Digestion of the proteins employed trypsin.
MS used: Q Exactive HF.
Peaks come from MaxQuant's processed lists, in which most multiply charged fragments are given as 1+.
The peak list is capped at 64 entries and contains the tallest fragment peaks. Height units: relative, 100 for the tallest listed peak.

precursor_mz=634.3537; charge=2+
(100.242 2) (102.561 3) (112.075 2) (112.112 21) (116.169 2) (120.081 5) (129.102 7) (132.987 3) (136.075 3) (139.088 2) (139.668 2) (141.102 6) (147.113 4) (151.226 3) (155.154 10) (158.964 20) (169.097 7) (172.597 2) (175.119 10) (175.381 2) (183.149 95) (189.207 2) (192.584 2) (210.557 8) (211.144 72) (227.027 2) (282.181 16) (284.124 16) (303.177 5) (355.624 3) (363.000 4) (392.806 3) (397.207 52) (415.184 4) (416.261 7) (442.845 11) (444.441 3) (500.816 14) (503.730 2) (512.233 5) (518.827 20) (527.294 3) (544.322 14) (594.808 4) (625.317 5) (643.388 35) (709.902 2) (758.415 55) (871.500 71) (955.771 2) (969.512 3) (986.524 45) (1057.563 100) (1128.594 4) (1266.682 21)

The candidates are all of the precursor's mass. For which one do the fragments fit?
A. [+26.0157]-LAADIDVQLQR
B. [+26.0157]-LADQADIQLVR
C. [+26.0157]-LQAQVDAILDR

Final answer: A, [+26.0157]-LAADIDVQLQR. Matches (b and y ions) = 14 for A, 4 for B and 2 for C.

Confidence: 0.90
Assigned peaks: 112.112 a(1); 175.119 y(1); 183.149 a(2); 211.144 b(2); 282.181 b(3); 303.177 y(2); 397.207 b(4); 415.184 int. ADID; 416.261 y(3); 527.294 y(4)-NH3; 544.322 y(4); 625.317 b(6); 643.388 y(5); 758.415 y(6); 871.500 y(7); 986.524 y(8); 1057.563 y(9); 1128.594 y(10)